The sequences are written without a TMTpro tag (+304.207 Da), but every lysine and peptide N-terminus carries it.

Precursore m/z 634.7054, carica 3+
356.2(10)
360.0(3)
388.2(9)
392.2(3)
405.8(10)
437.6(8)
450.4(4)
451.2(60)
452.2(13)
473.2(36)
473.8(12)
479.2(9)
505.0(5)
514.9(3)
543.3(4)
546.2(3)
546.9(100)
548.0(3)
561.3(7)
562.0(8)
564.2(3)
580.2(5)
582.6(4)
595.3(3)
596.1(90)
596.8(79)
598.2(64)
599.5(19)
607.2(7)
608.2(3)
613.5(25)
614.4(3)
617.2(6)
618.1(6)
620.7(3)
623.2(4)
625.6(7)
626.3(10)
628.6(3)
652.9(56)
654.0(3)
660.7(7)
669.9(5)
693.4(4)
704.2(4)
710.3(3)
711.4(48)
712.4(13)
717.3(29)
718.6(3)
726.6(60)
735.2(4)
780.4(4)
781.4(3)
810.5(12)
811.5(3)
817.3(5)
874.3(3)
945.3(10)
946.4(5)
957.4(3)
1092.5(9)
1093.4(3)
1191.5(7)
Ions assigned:
| m/z | ion |
|---|---|
| 451.2 | y1 +K |
| 598.2 | y2 +M(ox) |
| 711.4 | y3 +L |
| 356.2 | y3^2+ |
| 810.5 | y4 +V |
| 405.8 | y4^2+ |
| 479.2 | y5^2+ +F |
| 514.9 | y6^2+ +A |
| 543.3 | y7^2+ +G |
| 392.2 | b1 +S |
| 817.3 | b5 |
| 437.6 | b6^2+ +G |
| 945.3 | b7 +A |
| 473.2 | b7^2+ |
| 1092.5 | b8 +F |
| 546.9 | b8^2+ |
| 1191.5 | b9 +V |
| 596.1 | b9^2+ |
| 652.9 | b10^2+ +L |
| 726.6 | b11^2+ +M(ox) |
| 580.2 | y2-H2O |
| 717.3 | b11-H2O^2+ |
| 452.2 | y1 M+1 |
| 712.4 | y3 M+1 |
| 811.5 | y4 M+1 |
| 946.4 | b7 M+1 |
| 1093.4 | b8 M+1 |
Top candidate: SPSQIGAFVLM(ox)K [99%]
Mods: oxidation on M11; Chemical formula: C74[13C]14H146N16[15N]4O23S; Monoisotopic mass: 1901.0942 Da; Precursor error: +0.1 ppm; Backbone bonds with an ion: 8 of 11; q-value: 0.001; Specificity: one end was not made by the enzyme; Residues the ladder does not order: P2-I5

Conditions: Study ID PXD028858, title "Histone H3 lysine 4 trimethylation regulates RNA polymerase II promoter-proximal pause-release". The material is from Mus musculus. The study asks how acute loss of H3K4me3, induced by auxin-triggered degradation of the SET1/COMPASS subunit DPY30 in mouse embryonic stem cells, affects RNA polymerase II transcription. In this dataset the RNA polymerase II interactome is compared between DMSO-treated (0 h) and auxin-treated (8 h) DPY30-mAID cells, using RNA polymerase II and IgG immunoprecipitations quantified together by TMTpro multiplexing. Digestion was done with trypsin. Instrument = Orbitrap Fusion Lumos; fragmentation = CID. Fragment masses are of low resolution, good to about 0.5 m/z.